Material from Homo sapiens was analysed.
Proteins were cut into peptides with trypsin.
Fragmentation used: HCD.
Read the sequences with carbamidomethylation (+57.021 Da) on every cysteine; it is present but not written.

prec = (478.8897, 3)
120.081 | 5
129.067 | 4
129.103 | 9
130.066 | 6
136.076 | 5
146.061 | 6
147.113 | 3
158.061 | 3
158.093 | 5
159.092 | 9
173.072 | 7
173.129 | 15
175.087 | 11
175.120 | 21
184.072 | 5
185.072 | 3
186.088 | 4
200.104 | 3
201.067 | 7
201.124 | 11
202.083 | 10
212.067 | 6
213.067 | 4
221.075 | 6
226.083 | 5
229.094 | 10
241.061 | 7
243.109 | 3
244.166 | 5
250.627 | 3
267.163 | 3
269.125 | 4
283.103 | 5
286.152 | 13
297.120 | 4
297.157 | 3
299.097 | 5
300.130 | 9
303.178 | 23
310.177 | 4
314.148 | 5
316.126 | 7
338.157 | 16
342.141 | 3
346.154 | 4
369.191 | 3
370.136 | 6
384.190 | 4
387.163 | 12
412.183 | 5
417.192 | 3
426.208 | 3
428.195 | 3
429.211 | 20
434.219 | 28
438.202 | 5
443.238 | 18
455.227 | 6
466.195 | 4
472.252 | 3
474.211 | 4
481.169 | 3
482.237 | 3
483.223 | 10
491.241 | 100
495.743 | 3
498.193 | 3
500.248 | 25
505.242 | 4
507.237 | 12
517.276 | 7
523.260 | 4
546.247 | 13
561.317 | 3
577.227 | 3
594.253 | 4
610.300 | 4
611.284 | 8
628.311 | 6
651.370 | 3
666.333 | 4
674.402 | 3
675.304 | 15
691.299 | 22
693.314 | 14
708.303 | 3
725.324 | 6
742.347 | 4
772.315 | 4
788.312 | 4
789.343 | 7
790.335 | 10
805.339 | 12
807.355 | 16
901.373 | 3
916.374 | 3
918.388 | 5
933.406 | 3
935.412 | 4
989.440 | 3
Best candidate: LSNNAQNW(ox)GMQR
Reliability: 0.55
Close rivals: LSNNAQNWGM(ox)QR 0.45
Protein: Bifunctional 3'-phosphoadenosine 5'-phosphosulfate synthase 1 (PAPSS1, O43252); Protein positions: 13-24
Annotation for the leading candidate:
158.09: y(1)-NH3
159.09: imm. W
173.13: a(2)
175.12: y(1)
184.07: int. SN-H2O
186.09: int. NA
200.10: int. AQ
201.12: b(2)
202.08: int. SN
229.09: int. NN
243.11: int. QN
286.15: y(2)-NH3
297.16: b(3)-H2O
300.13: int. NNA
303.18: y(2)
314.15: int. NAQ
316.13: int. SNN
387.16: int. SNNA
412.18: b(4)-NH3
417.19: y(3)-NH3
429.21: b(4)
434.22: y(3)
472.25: a(5)
474.21: y(4)-NH3
482.24: b(5)-H2O
483.22: b(5)-NH3
491.24: y(4)
500.25: b(5)
610.30: b(6)-H2O
611.28: b(6)-NH3
628.31: b(6)
693.31: y(5)
725.32: b(7)-NH3
742.35: b(7)
790.34: y(6)-NH3
807.36: y(6)
918.39: y(7)-NH3
935.41: y(7)